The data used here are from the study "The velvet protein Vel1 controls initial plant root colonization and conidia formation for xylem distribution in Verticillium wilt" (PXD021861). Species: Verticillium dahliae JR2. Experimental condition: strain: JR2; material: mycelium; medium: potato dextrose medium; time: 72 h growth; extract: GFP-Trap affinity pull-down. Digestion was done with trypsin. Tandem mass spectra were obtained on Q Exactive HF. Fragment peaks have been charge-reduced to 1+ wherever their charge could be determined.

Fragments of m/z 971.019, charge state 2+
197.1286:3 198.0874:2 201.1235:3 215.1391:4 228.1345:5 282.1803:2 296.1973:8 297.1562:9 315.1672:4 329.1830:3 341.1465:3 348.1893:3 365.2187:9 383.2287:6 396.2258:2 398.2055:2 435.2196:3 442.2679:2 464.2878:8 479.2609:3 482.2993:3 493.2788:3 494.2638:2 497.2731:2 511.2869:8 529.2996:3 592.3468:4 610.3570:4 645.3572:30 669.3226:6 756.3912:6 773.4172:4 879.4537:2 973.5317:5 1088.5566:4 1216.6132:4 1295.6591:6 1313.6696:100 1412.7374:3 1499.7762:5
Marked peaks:
ion	m/z
b2-H2O	197.13
TV internal	201.12
b2	215.14
VQ internal	228.13
b3-H2O	296.20
VQS-H2O internal	297.16
VQS internal	315.17
TVQ internal	329.18
PGAD internal	341.15
y4	348.19
y5	435.22
b4	442.27
b5-H2O	511.29
b5	529.30
b6-H2O	610.36
y7	645.36
y8-NH3	756.39
y8	773.42
y10	973.53
y11	1088.56
y13	1216.61
y14-H2O	1295.66
y14	1313.67
y15	1412.74
y16	1499.78
Candidate sequences:
1. LTVQSVPGADTVQPLSSGGK, 99%
PTMs: none
Calculated monoisotopic mass: 1940.0215 Da
Explained intensity: 80%
Cleavages seen: 11 of 19
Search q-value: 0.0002
From protein: Uncharacterized protein (BJF96_g99, A0AA45ARZ8)
Residues: 672-691